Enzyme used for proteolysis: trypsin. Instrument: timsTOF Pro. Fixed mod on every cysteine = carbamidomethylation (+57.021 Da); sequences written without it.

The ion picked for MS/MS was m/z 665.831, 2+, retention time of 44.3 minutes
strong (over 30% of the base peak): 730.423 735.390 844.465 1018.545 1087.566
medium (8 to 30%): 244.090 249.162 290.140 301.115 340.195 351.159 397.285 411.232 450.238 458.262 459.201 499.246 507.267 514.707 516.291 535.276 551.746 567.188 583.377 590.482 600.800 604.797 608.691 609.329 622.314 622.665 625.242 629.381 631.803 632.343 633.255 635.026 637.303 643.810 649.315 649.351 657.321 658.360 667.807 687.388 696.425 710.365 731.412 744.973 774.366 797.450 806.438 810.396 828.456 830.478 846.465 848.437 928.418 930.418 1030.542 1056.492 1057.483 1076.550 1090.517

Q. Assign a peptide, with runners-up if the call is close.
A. NEGWNTLNNLR
Confidence in the match: 0.99
Not ruled out: nothing close

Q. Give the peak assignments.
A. 244.090 -> b2, 301.115 -> b3, 459.201 -> int GWNT, 507.267 -> y8-NH3++, 516.291 -> y4, 657.321 -> p-NH3++, 730.423 -> y6, 844.465 -> y7, 1030.542 -> y8, 1087.566 -> y9

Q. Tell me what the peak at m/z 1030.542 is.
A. The signal at m/z 1030.542 is annotated y8: the last 8 residues (WNTLNNLR), charge 1+.